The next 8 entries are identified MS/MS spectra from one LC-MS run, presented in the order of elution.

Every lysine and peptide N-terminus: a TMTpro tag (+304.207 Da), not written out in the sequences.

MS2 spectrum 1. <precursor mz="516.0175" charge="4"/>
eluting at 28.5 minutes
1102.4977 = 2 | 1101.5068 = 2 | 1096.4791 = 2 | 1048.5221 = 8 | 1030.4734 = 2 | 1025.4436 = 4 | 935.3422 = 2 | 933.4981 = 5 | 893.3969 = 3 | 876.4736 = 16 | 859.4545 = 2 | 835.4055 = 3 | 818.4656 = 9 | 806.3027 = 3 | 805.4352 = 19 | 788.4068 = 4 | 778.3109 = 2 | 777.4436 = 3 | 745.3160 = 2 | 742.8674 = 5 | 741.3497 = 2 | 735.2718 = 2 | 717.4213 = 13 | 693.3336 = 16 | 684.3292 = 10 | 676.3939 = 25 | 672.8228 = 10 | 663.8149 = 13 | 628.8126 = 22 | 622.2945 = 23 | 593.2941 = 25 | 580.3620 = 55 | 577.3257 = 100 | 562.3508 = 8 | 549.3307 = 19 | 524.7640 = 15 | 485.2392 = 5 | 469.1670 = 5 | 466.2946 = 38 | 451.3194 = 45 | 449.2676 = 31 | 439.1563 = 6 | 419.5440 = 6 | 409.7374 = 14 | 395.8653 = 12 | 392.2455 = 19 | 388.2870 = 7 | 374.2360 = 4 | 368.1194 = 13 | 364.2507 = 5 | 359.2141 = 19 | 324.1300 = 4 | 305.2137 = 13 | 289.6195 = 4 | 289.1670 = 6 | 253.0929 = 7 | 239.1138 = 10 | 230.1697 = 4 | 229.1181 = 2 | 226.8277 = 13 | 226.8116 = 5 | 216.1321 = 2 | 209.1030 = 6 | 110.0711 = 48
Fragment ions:
y1 +K: 451.3194
y2 +E: 580.3620
y3 +H: 717.4213
y3++: 359.2141
y4 +T: 818.4656
y4++: 409.7374
y5 +D: 933.4981
y6 +D: 1048.5221
y6++: 524.7640
y7++ +H: 593.2941
y7+++: 395.8653
y8++ +A: 628.8126
y8+++: 419.5440
y9++ +E: 693.3336
y10++ +V: 742.8674
y12++ +GQ: 835.4055
b1 +S: 392.2455
b2 +G: 449.2676
b3 +Q: 577.3257
b4 +V: 676.3939
b5 +E: 805.4352
b6 +A: 876.4736
b9++ +HDD: 622.2945
b10++ +T: 672.8228
b11++ +H: 741.3497
y2-H2O: 562.3508
y9-H2O++: 684.3292
b5-NH3: 788.4068
b6-NH3: 859.4545
b10-H2O++: 663.8149
a1: 364.2507
a3: 549.3307
a5: 777.4436
int AH: 209.1030
int VE: 229.1181
int TH: 239.1138
int HD: 253.0929
int AHD: 324.1300
int HDD: 368.1194
int AHDD: 439.1563
int HDDT: 469.1670
Imm-H: 110.0711
tag ion: 305.2137
Assignment: SGQVEAHDDTHEK - confident

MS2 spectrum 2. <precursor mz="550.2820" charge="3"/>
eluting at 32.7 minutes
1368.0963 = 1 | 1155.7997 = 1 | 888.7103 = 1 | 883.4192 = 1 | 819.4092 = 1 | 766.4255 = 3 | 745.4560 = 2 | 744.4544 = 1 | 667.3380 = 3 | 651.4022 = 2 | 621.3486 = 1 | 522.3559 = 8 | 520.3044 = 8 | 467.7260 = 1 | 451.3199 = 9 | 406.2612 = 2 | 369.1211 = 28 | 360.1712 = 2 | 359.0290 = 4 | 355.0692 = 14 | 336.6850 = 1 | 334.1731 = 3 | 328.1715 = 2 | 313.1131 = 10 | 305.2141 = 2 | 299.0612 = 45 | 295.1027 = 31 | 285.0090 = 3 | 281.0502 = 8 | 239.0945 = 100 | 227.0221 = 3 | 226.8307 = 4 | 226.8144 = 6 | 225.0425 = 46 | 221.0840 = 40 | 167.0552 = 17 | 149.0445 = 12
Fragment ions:
y1 +K: 451.3199
y2 +A: 522.3559
y3 +E: 651.4022
y4 +D: 766.4255
y6+++ +SE: 328.1715
b1 +T: 406.2612
b2 +N: 520.3044
b3 +M[Oxidation]: 667.3380
b5 +SE: 883.4192
tag ion: 305.2141
Assignment: TNM[Oxidation]SEDEAK - probable

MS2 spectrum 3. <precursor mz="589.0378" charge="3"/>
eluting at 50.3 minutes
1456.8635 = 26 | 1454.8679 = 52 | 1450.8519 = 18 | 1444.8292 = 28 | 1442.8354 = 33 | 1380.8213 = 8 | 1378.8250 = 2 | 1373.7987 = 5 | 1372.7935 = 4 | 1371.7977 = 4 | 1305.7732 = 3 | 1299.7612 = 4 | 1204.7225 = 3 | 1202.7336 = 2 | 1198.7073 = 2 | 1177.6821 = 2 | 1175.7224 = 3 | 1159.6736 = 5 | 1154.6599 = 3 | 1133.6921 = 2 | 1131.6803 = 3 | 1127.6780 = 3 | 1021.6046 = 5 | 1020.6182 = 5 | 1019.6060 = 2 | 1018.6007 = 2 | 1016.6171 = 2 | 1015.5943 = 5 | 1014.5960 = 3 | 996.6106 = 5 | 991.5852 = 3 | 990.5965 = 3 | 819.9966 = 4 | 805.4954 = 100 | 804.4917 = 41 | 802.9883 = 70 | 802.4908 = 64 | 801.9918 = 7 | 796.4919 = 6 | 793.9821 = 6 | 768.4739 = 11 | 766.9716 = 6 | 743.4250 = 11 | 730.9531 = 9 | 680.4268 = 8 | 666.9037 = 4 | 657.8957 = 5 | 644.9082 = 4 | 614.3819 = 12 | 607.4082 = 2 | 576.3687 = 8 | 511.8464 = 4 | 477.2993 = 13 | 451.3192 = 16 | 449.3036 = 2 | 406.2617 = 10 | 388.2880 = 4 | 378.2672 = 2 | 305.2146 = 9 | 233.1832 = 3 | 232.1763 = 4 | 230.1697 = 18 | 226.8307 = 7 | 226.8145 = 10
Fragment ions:
y1 +K: 451.3192
y2 +Y: 614.3819
y3 +E: 743.4250
y4 +K: 1175.7224
y5++ +I: 644.9082
y6++ +A: 680.4268
b1 +T: 406.2617
b2 +A: 477.2993
b4++ +IK: 511.8464
b5++ +E: 576.3687
b6++ +Y: 657.8957
a1: 378.2672
a2: 449.3036
tag ion: 305.2146
Assignment: TAIKEYK - probable

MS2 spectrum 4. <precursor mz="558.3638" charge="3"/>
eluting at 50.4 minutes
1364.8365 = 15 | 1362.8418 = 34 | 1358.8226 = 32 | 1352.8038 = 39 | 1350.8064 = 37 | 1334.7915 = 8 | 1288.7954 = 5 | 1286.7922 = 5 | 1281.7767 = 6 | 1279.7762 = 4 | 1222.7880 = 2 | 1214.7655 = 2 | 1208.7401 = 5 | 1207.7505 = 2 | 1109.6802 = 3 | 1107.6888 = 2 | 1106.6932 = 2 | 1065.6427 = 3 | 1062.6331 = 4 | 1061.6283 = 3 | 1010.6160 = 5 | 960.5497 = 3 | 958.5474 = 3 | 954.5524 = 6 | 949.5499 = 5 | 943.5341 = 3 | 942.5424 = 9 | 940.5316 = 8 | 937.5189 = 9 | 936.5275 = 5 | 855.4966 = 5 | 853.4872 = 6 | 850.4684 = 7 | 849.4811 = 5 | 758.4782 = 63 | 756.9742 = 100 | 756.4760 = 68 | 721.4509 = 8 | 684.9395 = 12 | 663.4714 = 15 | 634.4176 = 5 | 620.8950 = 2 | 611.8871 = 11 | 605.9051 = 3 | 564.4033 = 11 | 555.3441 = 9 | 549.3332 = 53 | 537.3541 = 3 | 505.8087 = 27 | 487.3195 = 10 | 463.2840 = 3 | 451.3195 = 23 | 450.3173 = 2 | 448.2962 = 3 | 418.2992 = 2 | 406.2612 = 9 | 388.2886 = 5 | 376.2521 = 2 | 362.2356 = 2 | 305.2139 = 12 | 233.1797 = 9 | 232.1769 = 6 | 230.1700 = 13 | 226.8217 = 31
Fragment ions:
y1 +K: 451.3195
y2 +L: 564.4033
y3 +V: 663.4714
y5++ +KD: 605.9051
y6++ +G: 634.4176
b1 +T: 406.2612
b2 +G: 463.2840
b3++ +K: 448.2962
b4 +D: 1010.6160
b4++: 505.8087
b5 +V: 1109.6802
b5++: 555.3441
b6++ +L: 611.8871
tag ion: 305.2139
Assignment: TGKDVLK - confident

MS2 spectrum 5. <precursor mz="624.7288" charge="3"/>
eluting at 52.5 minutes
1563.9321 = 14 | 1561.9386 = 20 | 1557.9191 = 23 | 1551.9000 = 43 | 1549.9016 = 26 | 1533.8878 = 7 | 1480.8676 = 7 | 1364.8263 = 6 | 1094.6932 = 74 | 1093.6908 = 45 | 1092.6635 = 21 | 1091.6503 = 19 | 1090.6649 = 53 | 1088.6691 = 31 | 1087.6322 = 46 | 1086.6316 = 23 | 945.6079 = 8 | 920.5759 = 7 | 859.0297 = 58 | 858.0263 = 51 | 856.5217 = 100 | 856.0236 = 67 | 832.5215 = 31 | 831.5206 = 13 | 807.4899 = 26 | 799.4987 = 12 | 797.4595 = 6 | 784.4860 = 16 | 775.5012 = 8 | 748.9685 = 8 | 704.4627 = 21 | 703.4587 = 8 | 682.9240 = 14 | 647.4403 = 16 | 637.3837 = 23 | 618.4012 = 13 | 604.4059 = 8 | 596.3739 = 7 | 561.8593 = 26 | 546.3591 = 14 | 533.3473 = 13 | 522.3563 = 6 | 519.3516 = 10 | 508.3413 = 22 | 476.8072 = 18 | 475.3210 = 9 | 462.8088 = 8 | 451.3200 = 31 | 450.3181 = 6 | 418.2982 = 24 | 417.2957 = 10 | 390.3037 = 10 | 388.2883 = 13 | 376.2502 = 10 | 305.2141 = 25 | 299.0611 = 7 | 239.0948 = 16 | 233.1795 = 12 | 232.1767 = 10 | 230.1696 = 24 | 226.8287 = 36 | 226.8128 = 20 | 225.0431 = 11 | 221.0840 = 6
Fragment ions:
y1 +K: 451.3200
y2 +G: 508.3413
y3 +E: 637.3837
y5 +GI: 807.4899
y6 +I: 920.5759
y9++ +KGS: 748.9685
b1 +A: 376.2502
b4++ +KGS: 476.8072
b5++ +I: 533.3473
b6++ +G: 561.8593
b7++ +I: 618.4012
b8++ +E: 682.9240
tag ion: 305.2141
Assignment: AKGSIGIEGK - confident
Another precursor seems to contribute: IGAGPVK (2+, m/z 625.41): b2 475.3210, b3 546.3591, y3 647.4403, y4 704.4627, y5 775.5012, b6 799.4987, y6 832.5215

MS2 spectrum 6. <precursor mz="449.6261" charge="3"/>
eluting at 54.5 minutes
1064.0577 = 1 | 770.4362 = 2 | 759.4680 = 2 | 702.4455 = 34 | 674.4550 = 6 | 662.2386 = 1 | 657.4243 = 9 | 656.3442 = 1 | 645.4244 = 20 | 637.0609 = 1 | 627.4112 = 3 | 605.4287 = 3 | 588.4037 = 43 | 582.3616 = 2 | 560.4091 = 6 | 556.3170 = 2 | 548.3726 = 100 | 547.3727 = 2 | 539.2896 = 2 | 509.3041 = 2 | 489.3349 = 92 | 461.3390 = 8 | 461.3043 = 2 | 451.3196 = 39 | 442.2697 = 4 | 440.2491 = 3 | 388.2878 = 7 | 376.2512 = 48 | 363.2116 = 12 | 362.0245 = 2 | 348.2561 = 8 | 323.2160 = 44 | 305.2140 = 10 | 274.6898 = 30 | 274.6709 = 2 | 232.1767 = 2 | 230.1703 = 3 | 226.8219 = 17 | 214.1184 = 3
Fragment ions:
y1 +K: 451.3196
y2 +P: 548.3726
y2++: 274.6898
y3 +P: 645.4244
y3++: 323.2160
y4 +N: 759.4680
b1 +A: 376.2512
b2 +L: 489.3349
b3 +V: 588.4037
b4 +N: 702.4455
y3-H2O: 627.4112
a1: 348.2561
a2: 461.3390
a3: 560.4091
a4: 674.4550
int VN: 214.1184
tag ion: 305.2140
Assignment: ALVNPPK - confident

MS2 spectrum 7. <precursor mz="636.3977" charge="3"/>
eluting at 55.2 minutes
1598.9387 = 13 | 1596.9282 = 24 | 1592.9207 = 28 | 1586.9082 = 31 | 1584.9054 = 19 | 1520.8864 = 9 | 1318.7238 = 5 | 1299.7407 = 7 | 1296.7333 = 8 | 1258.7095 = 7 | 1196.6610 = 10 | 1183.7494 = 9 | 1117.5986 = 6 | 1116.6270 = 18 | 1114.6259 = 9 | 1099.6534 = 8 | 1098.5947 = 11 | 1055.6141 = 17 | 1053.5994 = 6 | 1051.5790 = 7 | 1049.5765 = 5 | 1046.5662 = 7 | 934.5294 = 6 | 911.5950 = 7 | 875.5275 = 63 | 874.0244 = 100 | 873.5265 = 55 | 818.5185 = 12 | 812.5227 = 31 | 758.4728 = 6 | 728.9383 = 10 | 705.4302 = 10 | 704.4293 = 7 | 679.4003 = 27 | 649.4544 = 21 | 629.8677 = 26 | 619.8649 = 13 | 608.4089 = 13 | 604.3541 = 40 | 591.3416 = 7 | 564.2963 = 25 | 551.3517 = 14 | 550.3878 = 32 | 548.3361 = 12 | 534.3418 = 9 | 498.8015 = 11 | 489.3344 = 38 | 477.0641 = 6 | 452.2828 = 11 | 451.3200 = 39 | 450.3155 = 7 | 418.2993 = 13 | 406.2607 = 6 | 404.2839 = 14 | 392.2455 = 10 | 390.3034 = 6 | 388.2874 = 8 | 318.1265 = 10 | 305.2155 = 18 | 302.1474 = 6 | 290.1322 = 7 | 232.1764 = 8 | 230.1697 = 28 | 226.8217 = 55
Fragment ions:
y1 +K: 451.3200
y2 +V: 550.3878
y3 +V: 649.4544
y4 +Y: 812.5227
y5 +V: 911.5950
y8++ +GDK: 758.4728
b1 +S: 392.2455
b3 +GD: 564.2963
b4++ +K: 498.8015
b5++ +V: 548.3361
b6++ +Y: 629.8677
b7++ +V: 679.4003
b8++ +V: 728.9383
int GDKV: 704.4293
tag ion: 305.2155
Assignment: SGDKVYVVK - confident

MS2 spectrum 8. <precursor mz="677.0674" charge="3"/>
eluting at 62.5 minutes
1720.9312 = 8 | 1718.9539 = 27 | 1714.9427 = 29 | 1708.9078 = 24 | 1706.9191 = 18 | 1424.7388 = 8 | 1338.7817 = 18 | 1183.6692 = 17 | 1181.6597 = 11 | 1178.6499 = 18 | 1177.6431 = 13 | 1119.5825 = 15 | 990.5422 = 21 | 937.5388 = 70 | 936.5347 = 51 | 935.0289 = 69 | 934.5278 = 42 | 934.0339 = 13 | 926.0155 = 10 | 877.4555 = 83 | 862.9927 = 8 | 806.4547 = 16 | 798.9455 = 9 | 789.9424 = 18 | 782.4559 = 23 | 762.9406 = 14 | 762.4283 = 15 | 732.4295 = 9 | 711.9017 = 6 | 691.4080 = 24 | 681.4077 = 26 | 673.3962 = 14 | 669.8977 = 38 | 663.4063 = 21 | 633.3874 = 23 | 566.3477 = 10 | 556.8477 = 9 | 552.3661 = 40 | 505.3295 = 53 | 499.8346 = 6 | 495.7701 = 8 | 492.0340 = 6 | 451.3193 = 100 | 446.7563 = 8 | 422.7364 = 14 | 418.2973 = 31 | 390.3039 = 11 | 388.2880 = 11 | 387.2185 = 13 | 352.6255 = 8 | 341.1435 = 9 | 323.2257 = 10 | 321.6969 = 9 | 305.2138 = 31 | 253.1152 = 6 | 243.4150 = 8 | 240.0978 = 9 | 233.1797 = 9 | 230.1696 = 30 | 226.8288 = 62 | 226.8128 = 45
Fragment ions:
y1 +K: 451.3193
y2 +D: 566.3477
y3++ +K: 499.8346
y4++ +N: 556.8477
y6 +PE: 1338.7817
y6++: 669.8977
y7++ +W: 762.9406
y8++ +S: 806.4547
b1 +L: 418.2973
b2 +S: 505.3295
b3 +W: 691.4080
b7++: 732.4295
b8++ +D: 789.9424
b3-H2O: 673.3962
a1: 390.3039
a3: 663.4063
int PEN: 341.1435
tag ion: 305.2138
Assignment: LSWPENKDK - confident
Another precursor seems to contribute: SIQEDLEQTETK (3+, m/z 677.04): y2 552.3661, b3 633.3874, y3 681.4077, b4 762.4283, y4 782.4559, b5 877.4555, b6 990.5422, b7 1119.5825

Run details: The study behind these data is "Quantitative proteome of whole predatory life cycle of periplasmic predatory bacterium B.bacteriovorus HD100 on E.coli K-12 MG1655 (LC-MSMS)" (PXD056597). Sample from Bdellovibrio bacteriovorus HD100. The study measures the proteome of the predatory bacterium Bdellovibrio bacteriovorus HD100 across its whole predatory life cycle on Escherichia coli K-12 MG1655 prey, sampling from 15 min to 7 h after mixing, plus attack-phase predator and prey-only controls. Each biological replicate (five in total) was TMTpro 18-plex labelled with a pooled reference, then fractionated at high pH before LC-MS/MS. The sample: strain: HD100 and K-12 MG1655; material: cell pellet; genotype: wild type; medium: Ca/HEPES buffer. Digested with trypsin. The experiment used Orbitrap Fusion Lumos as its mass spectrometer.